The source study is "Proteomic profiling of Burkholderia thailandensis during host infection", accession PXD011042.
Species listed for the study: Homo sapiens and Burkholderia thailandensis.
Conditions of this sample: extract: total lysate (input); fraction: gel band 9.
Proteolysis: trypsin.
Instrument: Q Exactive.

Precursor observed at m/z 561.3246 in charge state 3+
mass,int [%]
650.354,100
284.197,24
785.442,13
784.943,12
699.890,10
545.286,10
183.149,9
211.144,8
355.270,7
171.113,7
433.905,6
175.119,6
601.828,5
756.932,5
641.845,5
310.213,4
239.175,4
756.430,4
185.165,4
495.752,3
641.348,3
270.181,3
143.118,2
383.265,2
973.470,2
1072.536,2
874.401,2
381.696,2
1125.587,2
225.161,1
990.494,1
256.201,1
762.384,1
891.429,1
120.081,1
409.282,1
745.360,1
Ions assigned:
  175.119 y1
  762.384 y7
  381.696 y7^2
  891.429 y8
  990.494 y9
  495.752 y9^2
  545.286 y10^2
  601.828 y11^2
  650.354 y12^2
  699.890 y13^2
  756.430 y14^2
  784.943 y15^2
  171.113 b2
  284.197 b3
  383.265 b4
  745.360 y7-NH3
  874.401 y8-NH3
  973.470 y9-NH3
  1072.536 y10-NH3
  641.348 y12-H2O^2
  641.845 y12-NH3^2
  143.118 a2
  256.201 a3
  355.270 a4
  183.149 int. PI-CO
  211.144 int. PI
  270.181 int. GLV
  310.213 int. LVP
  409.282 int. VPIV
  756.932 y14^2 iso1
  785.442 y15^2 iso1
Sequence: LGLVPIVVETSGRGER, very high, 99%
Elemental formula: C73H128N22O23 | Error: -0.2 ppm | Share of listed intensity explained: 93% | Bonds covered: 10 of 15 | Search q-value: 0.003 | From protein: ATP-dependent Clp protease proteolytic subunit (clpP, Q2SWQ6) | Location: 14-29 | Species: Burkholderia thailandensis | Observed mass: 1680.952 Da